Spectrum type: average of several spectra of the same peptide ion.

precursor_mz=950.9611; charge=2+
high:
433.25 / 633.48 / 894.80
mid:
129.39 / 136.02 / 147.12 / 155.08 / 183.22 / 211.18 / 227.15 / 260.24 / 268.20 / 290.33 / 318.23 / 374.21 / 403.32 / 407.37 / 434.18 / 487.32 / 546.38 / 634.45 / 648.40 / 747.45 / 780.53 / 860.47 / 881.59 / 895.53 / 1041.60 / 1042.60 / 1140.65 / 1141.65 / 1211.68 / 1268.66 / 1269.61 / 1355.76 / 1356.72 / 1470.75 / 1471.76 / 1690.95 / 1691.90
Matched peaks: 147.12 -> y1+, 260.24 -> y2+, 407.37 -> y3+, 633.48 -> y5+, 780.53 -> y6+, 881.59 -> y7+, 1041.60 -> y8+, 1140.65 -> y9+, 1211.68 -> y10+, 1355.76 -> y12+, 1470.75 -> y13+, 1690.95 -> y15+, 894.80 -> y16++, 211.18 -> b2+, 268.20 -> b3+, 546.38 -> b5+, 860.47 -> b9+, 183.22 -> a2+, 403.32 -> a4+, 1268.66 -> y11+ or b12+, 136.02 -> Y immonium, 634.45 -> y5+ M+1, 1042.60 -> y8+ M+1, 1141.65 -> y9+ M+1, 1356.72 -> y12+ M+1, 1471.76 -> y13+ M+1, 1691.90 -> y15+ M+1
Likeliest peptide: LPGYN[+0.9840]SGAVC[+57.0215]TFPEFLK 0.99
Modifications: deamidation on N5 and carbamidomethylation on C10 | Formula: C88H129N19O26S | Calculated mass: 1899.9077 Da | Intensity explained: 69% | Source protein: Indole-3-acetaldehyde oxidase (AO1, O23887)

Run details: Organism(s): Zea mays. Fragment ions were generated by HCD. Expect fragment mass errors of up to 0.5 m/z.